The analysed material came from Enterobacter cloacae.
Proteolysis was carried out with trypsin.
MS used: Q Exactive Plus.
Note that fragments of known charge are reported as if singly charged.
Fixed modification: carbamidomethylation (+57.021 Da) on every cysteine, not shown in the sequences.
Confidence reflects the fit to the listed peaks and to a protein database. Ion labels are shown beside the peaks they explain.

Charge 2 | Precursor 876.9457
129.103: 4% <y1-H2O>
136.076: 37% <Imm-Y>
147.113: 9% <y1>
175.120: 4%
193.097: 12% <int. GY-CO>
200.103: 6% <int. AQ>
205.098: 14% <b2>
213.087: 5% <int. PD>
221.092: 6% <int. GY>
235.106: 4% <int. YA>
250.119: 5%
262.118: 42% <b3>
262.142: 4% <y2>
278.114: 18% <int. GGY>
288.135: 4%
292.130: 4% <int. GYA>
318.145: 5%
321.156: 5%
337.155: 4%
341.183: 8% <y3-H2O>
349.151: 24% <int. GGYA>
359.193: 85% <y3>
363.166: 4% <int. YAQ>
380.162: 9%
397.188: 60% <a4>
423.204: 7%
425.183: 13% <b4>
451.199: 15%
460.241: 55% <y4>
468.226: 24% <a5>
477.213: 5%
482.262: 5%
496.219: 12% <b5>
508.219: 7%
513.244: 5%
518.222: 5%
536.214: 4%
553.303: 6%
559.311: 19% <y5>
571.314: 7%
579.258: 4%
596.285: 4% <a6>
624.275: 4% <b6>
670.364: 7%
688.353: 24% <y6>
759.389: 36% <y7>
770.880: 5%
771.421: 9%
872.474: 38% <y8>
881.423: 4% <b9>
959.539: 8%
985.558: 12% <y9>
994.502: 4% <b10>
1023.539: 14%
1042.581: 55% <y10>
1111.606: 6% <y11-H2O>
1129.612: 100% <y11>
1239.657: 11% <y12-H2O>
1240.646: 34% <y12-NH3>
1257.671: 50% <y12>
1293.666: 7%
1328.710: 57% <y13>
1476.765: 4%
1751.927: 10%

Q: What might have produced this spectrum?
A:
#1 FGGYAQSGLLAEVTPDK	0.99

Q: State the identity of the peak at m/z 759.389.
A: m/z 759.389 = y7; the last 7 residues (AEVTPDK), charge 1+.

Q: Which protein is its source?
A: Maltodextrin-binding protein (DN595_15090, A0AB37VHF1), residues 96 to 112; it is shared, with other genes numbering 6.

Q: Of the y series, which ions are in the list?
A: y1, y2, y3, y4, y5, y6, y7, y8, y9, y10, y11, y12 and y13.